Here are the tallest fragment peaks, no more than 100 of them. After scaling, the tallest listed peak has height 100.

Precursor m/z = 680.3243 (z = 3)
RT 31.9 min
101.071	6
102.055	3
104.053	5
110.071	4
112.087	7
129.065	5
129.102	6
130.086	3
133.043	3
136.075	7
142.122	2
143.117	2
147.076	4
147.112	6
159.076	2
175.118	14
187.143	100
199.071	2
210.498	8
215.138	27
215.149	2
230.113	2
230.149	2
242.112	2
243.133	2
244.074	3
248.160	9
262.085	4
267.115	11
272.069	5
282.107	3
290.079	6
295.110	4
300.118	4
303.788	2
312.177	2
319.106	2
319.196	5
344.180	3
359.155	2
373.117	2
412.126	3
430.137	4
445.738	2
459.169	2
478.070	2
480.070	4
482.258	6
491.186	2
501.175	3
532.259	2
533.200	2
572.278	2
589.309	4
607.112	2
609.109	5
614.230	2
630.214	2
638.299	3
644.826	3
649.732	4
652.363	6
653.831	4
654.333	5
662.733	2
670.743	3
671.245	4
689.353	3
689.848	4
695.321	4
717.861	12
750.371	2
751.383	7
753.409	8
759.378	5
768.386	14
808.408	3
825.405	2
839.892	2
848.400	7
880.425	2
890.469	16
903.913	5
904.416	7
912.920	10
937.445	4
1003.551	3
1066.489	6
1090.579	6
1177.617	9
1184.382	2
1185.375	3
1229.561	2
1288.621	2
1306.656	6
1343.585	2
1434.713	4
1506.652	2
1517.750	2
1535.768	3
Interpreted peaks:
mz,ion
147.112,y1 +K
248.160,y2 +T
319.196,y3 +A
482.258,y4 +Y
652.363,y6 +GI
753.409,y7 +T
890.469,y8 +H
445.738,y8(2+)
1003.551,y9 +I
1090.579,y10 +S
1177.617,y11 +S
589.309,y11(2+)
1306.656,y12 +E
653.831,y12(2+)
689.353,y13(2+) +A
1434.713,y14 +G
717.861,y14(2+)
1535.768,y15 +T
768.386,y15(2+)
848.400,y16(2+) +C[Carbamidomethyl]
912.920,y17(2+) +E
215.138,b2 +TI
344.180,b3 +E
129.102,y1-H2O
130.086,y1-NH3
230.149,y2-H2O
644.826,y12-H2O(2+)
1517.750,y15-H2O
759.378,y15-H2O(2+)
839.892,y16-NH3(2+)
903.913,y17-H2O(2+)
904.416,y17-NH3(2+)
187.143,a2
101.071,internal GA-CO
129.065,internal GA
159.076,internal TG
230.113,internal TGA
243.133,internal IE
244.074,internal C[Carbamidomethyl]T-H2O
262.085,internal C[Carbamidomethyl]T
272.069,internal EC[Carbamidomethyl]-H2O
290.079,internal EC[Carbamidomethyl]
319.106,internal C[Carbamidomethyl]TG
359.155,internal TGAE
102.055,imm E
110.071,imm H
133.043,imm C(cam)
136.075,imm Y
654.333,y12(2+) M+1
689.848,y13(2+) M+1
Rank 1: TIEC[Carbamidomethyl]TGAESSIHTGIYATK (confidence 0.99)
Theoretical neutral mass: 2037.9677 Da | Share of listed intensity explained: 68% | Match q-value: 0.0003 | Protein: Sorbitol dehydrogenase (LOC116290256, A0A6P8HKA1) | Residues the ladder does not order: T1-I2, G14-I15

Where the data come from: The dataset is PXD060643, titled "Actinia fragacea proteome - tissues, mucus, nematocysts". Species of origin: Actinia fragacea. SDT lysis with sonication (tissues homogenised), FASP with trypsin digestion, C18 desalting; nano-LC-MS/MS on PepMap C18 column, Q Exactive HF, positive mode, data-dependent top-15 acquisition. Proteins were cut into peptides with trypsin. Instrument used: Q Exactive HF. Fragmentation used: HCD.